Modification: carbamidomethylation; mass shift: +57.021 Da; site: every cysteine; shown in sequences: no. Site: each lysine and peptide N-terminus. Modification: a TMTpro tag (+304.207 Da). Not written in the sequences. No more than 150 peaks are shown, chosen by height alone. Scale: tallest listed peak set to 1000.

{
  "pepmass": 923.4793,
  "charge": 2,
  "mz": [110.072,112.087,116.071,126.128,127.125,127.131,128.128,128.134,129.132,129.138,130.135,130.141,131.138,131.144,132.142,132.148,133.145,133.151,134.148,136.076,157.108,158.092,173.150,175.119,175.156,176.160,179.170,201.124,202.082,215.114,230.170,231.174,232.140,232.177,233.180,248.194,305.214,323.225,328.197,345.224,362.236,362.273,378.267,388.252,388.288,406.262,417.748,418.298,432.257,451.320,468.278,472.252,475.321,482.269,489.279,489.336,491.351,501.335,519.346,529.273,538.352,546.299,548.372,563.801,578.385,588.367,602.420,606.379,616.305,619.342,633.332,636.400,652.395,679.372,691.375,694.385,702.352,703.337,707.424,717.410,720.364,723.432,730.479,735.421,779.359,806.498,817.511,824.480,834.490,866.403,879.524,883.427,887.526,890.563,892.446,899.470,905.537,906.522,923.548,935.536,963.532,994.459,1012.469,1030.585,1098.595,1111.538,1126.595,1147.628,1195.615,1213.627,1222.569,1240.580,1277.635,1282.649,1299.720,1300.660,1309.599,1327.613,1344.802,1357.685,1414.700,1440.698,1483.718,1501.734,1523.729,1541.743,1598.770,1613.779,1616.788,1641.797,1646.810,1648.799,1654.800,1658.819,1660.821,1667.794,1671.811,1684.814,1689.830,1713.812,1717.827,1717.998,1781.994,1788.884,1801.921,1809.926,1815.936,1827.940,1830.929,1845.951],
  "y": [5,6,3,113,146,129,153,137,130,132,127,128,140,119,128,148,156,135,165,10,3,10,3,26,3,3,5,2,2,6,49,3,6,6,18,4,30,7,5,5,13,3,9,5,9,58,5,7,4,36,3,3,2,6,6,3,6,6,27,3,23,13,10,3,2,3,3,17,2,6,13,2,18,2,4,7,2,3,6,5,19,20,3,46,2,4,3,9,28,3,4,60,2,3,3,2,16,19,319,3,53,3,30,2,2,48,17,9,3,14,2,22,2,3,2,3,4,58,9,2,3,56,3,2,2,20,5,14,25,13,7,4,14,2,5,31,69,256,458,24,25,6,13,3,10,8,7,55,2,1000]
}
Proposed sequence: TLSEVEYSSGGSLGR
Confidence: confident, 99%
Modified residues: only the fixed ones | Elemental formula: C72[13C]7H129N19[15N]2O29 | Calculated monoisotopic mass: 1844.9441 Da | Error: -0.0 ppm | Intensity explained: 69% | Backbone bonds with an ion: 14 of 14 | Protein match: phosphatidylinositol-3,4,5-trisphosphate 5-phosphatase (INPPL1, A0A9F5IS03) | Position in protein: 1099-1113 | Protein's organism: Python bivittatus | Neutral mass: 1844.944 Da | Residues whose order the peaks leave open: none
Labelled peaks: 1845.95 prec, 134.15 reporter, 133.15 reporter, 128.13 reporter, 132.15 reporter, 127.13 reporter, 131.14 reporter, 128.13 reporter, 133.15 reporter, 129.14 reporter, 129.13 reporter, 127.13 reporter, 130.14 reporter, 132.14 reporter, 130.14 reporter, 131.14 reporter, 126.13 reporter, 883.43 y9, 1327.61 y13, 406.26 b1, 1440.70 y14, 963.53 b6, 1111.54 y11, 735.42 b4, 1012.47 y10, 305.21 intact tag, 834.49 b5, 519.35 b2, 175.12 y1, 1240.58 y12, 720.36 y8, 606.38 b3, 1126.60 b7, 1213.63 b8, 633.33 y7, 546.30 y6, 136.08 immonium Y, 158.09 y1-17, 378.27 a1, 707.42 a4, 215.11 y2-17, 501.34 b2-18, 491.35 a2, 232.14 y2, 489.28 y5, 112.09 immonium R-17, 328.20 y3-17, 345.22 y3, 717.41 b4-18, 1309.60 y13-18, 806.50 a5, 432.26 y4, 994.46 y10-18, 529.27 y6-17, 1195.62 b8-18, 157.11 y1-18, 866.40 y9-17, 1282.65 b9-18, 1300.66 b9, 1483.72 b12-18, 935.54 a6, 472.25 y5-17, 1414.70 b11, 588.37 b3-18, 703.34 y8-17, 1222.57 y12-18, 1501.73 b12, 1357.69 b10, 1098.60 a7, 616.31 y7-17, 578.39 a3, 202.08 internal SGG, 702.35 y8-18

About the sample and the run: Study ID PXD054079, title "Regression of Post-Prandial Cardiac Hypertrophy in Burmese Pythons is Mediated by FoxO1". Origin (species): Python bivittatus. Recorded for this sample: material: heart ventricle tissue; mixed: pooled feeding timepoints (TMT multiplex). Digestion protease: trypsin. Run on Q Exactive HF-X. Multiply charged fragments may be listed at their singly charged m/z, since the data were charge-deconvoluted.